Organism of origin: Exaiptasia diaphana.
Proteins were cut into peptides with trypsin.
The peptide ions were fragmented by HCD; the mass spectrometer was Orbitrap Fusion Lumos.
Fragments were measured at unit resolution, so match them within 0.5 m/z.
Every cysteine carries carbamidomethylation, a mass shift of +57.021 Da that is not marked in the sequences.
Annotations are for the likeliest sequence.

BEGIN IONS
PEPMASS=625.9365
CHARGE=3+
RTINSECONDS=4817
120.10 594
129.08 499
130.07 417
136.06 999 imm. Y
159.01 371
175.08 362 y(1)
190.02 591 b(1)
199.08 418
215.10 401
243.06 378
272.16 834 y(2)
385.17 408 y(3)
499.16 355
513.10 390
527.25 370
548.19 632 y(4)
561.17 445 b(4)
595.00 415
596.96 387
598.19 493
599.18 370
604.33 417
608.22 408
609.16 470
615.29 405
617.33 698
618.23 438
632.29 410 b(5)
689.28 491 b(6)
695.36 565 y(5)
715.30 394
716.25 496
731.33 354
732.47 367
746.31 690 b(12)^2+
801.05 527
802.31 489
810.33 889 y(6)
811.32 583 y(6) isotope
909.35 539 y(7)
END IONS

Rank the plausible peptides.
#1 (ac)-M(ox)QNEAGDYVDM(ox)YLPR: near certain

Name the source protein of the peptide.
40S ribosomal protein S21 (A0A913WTC3), residues 1 to 15.

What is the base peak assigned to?
The ion imm. Y gives the peak at m/z 136.06; it corresponds to the immonium ion of tyrosine.

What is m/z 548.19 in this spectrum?
m/z 548.19 is due to y(4), that is, the last 4 residues (YLPR), charge 1+.